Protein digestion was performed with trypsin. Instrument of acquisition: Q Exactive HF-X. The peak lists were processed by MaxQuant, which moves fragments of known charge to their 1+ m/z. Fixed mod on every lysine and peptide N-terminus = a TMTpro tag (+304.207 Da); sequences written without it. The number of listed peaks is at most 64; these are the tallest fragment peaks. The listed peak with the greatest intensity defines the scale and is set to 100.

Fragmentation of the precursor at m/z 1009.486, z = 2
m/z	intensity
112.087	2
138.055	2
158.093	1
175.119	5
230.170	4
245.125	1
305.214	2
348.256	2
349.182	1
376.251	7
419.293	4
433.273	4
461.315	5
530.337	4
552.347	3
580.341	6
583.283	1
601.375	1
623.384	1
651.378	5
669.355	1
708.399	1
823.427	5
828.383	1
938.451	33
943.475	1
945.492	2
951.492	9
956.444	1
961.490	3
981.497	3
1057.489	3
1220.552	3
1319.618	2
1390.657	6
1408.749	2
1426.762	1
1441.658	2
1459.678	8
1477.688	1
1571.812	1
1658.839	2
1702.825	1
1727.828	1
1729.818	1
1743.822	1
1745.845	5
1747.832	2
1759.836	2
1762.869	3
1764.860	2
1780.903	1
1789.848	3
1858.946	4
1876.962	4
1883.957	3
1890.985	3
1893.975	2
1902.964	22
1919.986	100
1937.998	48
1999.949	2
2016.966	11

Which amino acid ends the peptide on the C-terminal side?
R (arginine).

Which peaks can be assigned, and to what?
175.119  y1+
349.182  y3+
583.283  y5+
828.383  y8+
956.444  y9+
1057.489  y10+
1220.552  y11+
1319.618  y12+
1390.657  y13+
461.315  b1+
961.490  b5+
158.093  y1-NH3+
245.125  y2-NH3+
1459.678  y14-H3PO4+
530.337  b2-H3PO4+
601.375  b3-H3PO4+
943.475  b5-H2O+
669.355  b10-H3PO4++
1408.749  b11-H3PO4+
1571.812  b12-H3PO4+
1658.839  b13-H3PO4+
112.087  Imm-R-NH3
305.214  cleaved tag

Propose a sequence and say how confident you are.
RS(+79.97)AVYTQGSTAYSSR (confident)

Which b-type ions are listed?
b1 and b5.

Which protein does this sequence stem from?
Myomesin-1 (MYOM1, P52179), residues 35 to 49.

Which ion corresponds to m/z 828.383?
m/z 828.383 corresponds to y8+, i.e. the last 8 residues (GSTAYSSR), charge 1+.